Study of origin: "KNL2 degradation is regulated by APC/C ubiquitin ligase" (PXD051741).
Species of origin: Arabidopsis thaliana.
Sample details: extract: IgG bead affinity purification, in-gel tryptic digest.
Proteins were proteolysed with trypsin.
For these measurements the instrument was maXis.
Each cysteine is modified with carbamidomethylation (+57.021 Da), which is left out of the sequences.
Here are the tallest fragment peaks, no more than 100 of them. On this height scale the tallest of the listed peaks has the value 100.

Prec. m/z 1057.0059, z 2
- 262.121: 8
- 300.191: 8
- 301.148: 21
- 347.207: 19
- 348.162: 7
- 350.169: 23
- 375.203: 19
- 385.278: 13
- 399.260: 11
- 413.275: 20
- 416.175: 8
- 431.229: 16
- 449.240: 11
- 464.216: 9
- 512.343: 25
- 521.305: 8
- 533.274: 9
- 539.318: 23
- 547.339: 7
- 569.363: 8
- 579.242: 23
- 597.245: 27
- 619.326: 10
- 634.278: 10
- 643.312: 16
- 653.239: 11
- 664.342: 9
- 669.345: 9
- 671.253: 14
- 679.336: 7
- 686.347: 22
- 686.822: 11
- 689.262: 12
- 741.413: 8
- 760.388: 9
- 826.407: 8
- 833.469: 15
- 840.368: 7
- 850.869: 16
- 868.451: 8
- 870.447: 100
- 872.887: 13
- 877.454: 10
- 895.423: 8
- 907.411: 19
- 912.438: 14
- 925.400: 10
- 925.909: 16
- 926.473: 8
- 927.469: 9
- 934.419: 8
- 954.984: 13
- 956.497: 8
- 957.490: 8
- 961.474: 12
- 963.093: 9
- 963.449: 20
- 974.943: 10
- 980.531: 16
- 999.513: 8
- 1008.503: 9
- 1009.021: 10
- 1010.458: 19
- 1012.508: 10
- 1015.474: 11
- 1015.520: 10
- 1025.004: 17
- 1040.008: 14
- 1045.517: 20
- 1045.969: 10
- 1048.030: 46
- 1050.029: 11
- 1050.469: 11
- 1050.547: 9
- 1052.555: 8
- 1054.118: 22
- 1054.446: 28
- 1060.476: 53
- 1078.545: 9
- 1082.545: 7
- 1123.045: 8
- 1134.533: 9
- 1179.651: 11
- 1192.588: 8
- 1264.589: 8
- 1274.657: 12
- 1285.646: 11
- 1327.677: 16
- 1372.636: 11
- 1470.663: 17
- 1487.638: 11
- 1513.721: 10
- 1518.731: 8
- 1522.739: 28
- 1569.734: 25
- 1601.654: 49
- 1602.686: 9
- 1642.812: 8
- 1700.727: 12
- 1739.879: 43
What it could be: {"VSLLVGGDSM[Oxidation]EDQFEELTK": "90%"}
Modifications: oxidation on M10
Molecular formula: C90H145N21O35S
Theoretical neutral mass: 2111.9933 Da
Mass error: +1.9 ppm
Cleavages seen: 6 of 18
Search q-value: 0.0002
Matched peaks:
619.326: y5
1601.654: y14
1700.727: y15
850.869: y15++
907.411: y16++
300.191: b3
413.275: b4
512.343: b5
569.363: b6
741.413: b8
634.278: y10-H2O++
385.278: a4
1025.004: p-CH4SO++